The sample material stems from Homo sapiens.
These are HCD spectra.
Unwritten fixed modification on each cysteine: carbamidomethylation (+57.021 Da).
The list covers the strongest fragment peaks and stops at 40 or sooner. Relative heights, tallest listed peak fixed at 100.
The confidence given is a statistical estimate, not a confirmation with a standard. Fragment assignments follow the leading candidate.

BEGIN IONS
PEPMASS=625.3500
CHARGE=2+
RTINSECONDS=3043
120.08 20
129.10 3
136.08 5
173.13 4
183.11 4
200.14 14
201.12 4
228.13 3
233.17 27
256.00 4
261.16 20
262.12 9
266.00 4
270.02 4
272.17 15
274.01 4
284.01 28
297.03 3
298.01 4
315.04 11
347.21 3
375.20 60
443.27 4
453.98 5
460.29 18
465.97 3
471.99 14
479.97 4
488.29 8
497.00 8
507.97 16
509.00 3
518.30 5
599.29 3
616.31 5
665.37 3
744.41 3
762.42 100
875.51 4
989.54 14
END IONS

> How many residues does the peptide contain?
Number of residues: 11.

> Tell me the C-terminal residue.
Lysine, i.e. K.

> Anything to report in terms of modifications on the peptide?
None to report.

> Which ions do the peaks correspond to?
518.30 y5 | 665.37 y6 | 762.42 y7 | 875.51 y8 | 989.54 y9 | 261.16 b2 | 375.20 b3 | 488.29 b4 | 129.10 y1-H2O | 744.41 y7-H2O | 233.17 a2 | 347.21 a3 | 460.29 a4 | 200.14 int(NI-CO) | 228.13 int(NI) | 262.12 int(FN) | 616.31 int(PFTGNV) | 120.08 immonium F

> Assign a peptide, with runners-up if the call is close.
LFNIPFTGNVK
Probability: 99%